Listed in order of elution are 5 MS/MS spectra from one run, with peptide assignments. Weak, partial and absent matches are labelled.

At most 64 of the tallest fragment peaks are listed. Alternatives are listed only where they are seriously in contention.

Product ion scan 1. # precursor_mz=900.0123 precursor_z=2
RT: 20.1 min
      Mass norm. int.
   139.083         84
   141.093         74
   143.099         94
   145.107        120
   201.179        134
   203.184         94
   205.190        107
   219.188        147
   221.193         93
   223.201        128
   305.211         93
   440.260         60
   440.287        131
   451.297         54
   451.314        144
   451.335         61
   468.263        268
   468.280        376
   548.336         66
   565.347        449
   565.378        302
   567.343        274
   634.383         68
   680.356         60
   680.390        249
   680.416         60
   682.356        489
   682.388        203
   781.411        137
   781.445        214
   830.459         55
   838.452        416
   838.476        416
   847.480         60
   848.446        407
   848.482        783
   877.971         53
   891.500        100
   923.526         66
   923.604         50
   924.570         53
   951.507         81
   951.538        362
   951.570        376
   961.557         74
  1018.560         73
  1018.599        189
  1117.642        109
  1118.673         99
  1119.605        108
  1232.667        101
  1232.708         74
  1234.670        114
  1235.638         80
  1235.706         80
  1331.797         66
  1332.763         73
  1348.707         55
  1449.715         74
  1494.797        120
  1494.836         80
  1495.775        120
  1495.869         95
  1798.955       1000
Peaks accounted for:
ion	m/z
y1	451.314
y3	680.390
y5	848.482
y6	961.557
y7	1018.599
y8	1117.642
y9	1232.667
b1	468.280
b2	567.343
b4	781.445
b5	838.452
b6	951.538
b9	1234.670
b10	1348.707
y2-NH3	548.336
a1	440.287
precursor-NH3++	891.500
cleaved tag	305.211
ID: [iTRAQ8plex]-YVN[Deamidated]VGIPAN[Deamidated]NK[iTRAQ8plex] 90%; else [iTRAQ8plex]-YVN[Deamidated]VGIPANN[Deamidated]K[iTRAQ8plex] 5%
These differ only in where the modification sits.
Monoisotopic mass: 1798.0086 Da
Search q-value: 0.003
Protein's organism: Arachis hypogaea
Neutral mass: 1798.010 Da
Order not shown by the fragments: P7-A8

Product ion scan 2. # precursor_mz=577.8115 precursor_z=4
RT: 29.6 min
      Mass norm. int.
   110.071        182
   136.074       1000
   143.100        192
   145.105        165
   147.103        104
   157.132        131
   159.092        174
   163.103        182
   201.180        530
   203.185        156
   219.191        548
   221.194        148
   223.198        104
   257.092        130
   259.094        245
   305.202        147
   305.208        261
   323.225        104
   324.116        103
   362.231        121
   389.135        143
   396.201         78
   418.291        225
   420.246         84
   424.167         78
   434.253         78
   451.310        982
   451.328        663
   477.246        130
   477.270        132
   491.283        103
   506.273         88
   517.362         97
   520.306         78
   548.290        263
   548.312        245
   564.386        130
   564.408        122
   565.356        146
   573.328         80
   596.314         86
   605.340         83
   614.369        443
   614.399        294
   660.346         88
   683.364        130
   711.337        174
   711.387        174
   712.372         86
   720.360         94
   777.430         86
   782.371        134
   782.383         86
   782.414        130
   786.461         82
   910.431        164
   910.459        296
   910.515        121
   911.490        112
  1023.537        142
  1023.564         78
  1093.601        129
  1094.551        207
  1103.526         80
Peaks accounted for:
ion	m/z
y1	451.310
b1	362.231
b2	477.270
b3	548.290
b5	782.414
b6	910.459
b7	1023.537
a3	520.306
Imm-Y	136.074
ID: [iTRAQ8plex]-GN[Deamidated]AYAQIAIGTDDVYK[iTRAQ8plex] 65%
Neutral mass: 2307.217 Da

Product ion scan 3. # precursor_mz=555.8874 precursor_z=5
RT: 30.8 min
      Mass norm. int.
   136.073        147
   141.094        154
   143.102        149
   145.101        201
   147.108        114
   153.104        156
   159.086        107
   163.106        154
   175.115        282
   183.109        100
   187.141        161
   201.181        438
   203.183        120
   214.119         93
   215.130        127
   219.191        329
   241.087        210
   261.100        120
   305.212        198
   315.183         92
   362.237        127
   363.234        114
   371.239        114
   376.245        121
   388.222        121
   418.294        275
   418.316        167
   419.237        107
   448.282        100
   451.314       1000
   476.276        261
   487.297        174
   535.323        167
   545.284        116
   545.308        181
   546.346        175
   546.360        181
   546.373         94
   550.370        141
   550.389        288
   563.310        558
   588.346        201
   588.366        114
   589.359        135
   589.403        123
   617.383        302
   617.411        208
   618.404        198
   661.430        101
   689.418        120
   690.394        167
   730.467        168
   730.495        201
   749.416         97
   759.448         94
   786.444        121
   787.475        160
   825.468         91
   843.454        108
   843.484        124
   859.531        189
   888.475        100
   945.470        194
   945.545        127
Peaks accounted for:
ion	m/z
y4	487.297
y5	588.346
y7	786.444
y8	843.454
b1	362.237
b2	476.276
b3	563.310
b6	888.475
y8-H2O	825.468
b3-H2O	545.308
a2	448.282
a3	535.323
cleaved tag	305.212
ID: [iTRAQ8plex]-GNSPVEGVVTLTQDDN[Deamidated]GPTTVNVR via the M+1 peak 75%; else [iTRAQ8plex]-GNSPVEGVVTLTQ[Deamidated]DDN[Deamidated]GPTTVNVR 5%; else [iTRAQ8plex]-GNSPVEGVVTLTQ[Deamidated]DDNGPTTVNVR via the M+1 peak 5%
The 1 Da shift has two readings: isotope or deamidation.
Protein's organism: Arachis hypogaea
Neutral mass: 2774.401 Da (M+1 peak)

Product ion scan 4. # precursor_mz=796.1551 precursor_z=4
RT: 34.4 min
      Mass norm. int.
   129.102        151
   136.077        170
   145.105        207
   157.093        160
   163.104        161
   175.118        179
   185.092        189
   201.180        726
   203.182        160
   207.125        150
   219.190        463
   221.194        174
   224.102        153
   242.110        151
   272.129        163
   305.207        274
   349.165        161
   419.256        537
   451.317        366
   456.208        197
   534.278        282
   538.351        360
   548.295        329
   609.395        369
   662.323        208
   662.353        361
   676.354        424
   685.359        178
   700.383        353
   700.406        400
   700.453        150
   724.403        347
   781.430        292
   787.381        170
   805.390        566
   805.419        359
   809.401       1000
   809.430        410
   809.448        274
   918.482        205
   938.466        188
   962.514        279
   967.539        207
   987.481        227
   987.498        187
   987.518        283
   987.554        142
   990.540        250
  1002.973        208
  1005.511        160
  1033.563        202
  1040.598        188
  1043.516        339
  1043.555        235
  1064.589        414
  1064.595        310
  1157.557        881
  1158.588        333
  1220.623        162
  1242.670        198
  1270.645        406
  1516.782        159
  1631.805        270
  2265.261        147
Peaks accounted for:
ion	m/z
y1	451.317
y2	538.351
y3	609.395
y4	724.403
y7	967.539
y8	1064.589
b1	419.256
b2	534.278
b4	662.353
b5	809.401
b7	1043.516
b8	1157.557
b9	1270.645
b10++	685.359
b11	1516.782
b12	1631.805
b15++	1002.973
b10-H2O++	676.354
internal PSGVD	456.208
ID: [iTRAQ8plex]-NN[Deamidated]AGFPHNIVFDEDEIPSGVDASK[iTRAQ8plex] 90%; else [iTRAQ8plex]-N[Deamidated]NAGFPHNIVFDEDEIPSGVDASK[iTRAQ8plex] 5%
These differ only in where the modification sits.
Monoisotopic mass: 3180.5825 Da
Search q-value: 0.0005
Neutral mass: 3180.591 Da
Order not shown by the fragments: A3-G4, P6-H7, E13-E15, S18-V20

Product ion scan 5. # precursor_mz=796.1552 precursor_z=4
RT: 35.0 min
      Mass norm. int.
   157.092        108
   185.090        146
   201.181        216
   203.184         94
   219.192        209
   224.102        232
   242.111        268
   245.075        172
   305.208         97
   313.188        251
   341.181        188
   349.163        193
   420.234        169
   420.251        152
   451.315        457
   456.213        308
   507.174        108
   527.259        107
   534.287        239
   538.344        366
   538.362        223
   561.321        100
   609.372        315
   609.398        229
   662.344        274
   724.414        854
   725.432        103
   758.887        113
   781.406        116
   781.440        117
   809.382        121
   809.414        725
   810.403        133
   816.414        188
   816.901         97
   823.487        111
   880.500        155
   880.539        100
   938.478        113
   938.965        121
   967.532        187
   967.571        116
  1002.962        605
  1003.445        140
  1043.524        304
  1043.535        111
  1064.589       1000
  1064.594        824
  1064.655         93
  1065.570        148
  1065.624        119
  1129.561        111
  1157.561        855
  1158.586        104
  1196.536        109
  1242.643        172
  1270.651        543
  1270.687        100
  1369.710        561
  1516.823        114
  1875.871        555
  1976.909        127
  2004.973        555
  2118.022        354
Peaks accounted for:
ion	m/z
y1	451.315
y2	538.344
y3	609.398
y4	724.414
y5	823.487
y6	880.500
y7	967.532
y8	1064.589
b1	420.234
b2	534.287
b4	662.344
b5	809.414
b7	1043.524
b8	1157.561
b9	1270.651
b10	1369.710
b11++	758.887
b12++	816.414
b14	1875.871
b15++	1002.962
b16	2118.022
y18-H2O++	1129.561
internal DE	245.075
internal PSGV	341.181
internal PHN	349.163
internal FDED	507.174
ID: [iTRAQ8plex]-N[Deamidated]NAGFPHNIVFDEDEIPSGVDASK[iTRAQ8plex] 90%; else [iTRAQ8plex]-NN[Deamidated]AGFPHNIVFDEDEIPSGVDASK[iTRAQ8plex] 5%
These differ only in where the modification sits.
Monoisotopic mass: 3180.5825 Da
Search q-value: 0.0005
Neutral mass: 3180.592 Da
Order not shown by the fragments: A3-G4, P6-H7, E13-D14

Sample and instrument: In terms of species, the sample is from Arachis hypogaea. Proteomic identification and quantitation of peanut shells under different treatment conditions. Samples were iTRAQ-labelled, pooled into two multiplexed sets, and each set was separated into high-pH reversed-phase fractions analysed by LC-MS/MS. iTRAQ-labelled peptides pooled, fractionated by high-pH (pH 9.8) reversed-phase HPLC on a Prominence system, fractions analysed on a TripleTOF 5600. Experimental condition: run type: fraction series; material: shell; extract: high-pH reversed-phase peptide fraction; itraq channels: mixed treatment conditions. The sample was digested using trypsin. Run on TripleTOF 5600.